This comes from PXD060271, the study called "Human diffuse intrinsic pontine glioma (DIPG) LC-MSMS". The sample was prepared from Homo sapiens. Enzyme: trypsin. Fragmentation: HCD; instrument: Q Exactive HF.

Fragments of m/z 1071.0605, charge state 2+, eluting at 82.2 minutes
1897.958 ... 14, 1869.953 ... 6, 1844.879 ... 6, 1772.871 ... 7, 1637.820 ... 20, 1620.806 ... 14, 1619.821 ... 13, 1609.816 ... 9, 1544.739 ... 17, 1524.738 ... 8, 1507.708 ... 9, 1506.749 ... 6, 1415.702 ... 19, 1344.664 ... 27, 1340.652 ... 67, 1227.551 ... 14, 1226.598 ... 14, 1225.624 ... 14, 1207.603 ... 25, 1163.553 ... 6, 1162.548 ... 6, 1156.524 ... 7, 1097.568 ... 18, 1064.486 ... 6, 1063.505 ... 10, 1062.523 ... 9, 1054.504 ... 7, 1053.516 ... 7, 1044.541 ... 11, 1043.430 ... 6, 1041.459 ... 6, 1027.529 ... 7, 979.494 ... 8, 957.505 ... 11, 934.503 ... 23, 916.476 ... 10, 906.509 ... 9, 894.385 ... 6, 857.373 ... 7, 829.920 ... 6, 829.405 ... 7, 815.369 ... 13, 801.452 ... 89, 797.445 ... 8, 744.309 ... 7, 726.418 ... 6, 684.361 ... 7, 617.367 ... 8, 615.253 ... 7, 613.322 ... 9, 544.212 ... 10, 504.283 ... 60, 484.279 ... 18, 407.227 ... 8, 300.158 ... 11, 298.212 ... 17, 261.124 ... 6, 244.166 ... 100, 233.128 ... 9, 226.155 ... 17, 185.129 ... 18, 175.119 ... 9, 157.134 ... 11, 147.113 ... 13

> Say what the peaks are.
y1 +K (147.11) | y2 +P (244.17) | y3 +Y (407.23) | y4 +P (504.28) | y5 +L (617.37) | y7 +PS (801.45) | y8 +D (916.48) | y9 +Q (1044.54) | y10 +Y (1207.60) | y11 +H (1344.66) | y12 +A (1415.70) | y13 +E (1544.74) | y15 +DI (1772.87) | b2 +AL (185.13) | b3 +L (298.21) | b5 +AD (484.28) | b8 +IEA (797.45) | b9 +H (934.50) | b10 +Y (1097.57) | b11 +Q (1225.62) | b11 2+ (613.32) | b12 +D (1340.65) | b14 +PS (1524.74) | b15 +L (1637.82) | b17 +PY (1897.96) | y2-H2O (226.16) | b14-NH3 (1507.71) | b15-H2O (1619.82) | b15-NH3 (1620.81) | a2 (157.13) | a9 (906.51) | a15 (1609.82) | a17 (1869.95) | internal PY-CO (233.13) | internal PY (261.12) | internal LAD (300.16) | internal HYQD (544.21)

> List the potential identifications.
{"ALLADIEAHYQDPSLPYPK": "90%"}

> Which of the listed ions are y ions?
y1, y2, y3, y4, y5, y7, y8, y9, y10, y11, y12, y13 and y15.

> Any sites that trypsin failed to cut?
Missed sites: 0.

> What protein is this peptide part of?
WASH complex subunit 5 (WASHC5, Q12768), residues 986 to 1004.

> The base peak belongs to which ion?
You are looking at y2 at m/z 244.166, which corresponds to the last 2 residues (PK), charge 1+.